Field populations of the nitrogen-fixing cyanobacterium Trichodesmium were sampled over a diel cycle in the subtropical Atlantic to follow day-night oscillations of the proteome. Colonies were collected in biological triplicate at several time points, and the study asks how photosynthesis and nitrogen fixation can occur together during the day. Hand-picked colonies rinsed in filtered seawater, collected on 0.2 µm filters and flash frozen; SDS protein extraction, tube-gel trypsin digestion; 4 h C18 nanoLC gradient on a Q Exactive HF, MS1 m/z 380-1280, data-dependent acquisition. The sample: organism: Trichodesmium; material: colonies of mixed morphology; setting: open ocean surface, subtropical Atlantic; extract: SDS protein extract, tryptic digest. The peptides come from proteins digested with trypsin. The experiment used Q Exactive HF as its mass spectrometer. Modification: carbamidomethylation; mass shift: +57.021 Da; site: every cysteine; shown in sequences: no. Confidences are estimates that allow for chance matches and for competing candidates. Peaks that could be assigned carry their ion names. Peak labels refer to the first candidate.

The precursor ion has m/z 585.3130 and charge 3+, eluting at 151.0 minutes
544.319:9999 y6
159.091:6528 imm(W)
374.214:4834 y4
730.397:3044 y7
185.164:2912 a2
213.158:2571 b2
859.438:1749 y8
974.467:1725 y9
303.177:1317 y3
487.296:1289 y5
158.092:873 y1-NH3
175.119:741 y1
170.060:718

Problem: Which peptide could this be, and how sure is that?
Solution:
1. LVVGGTGPVDEWGIAGAR (0.99)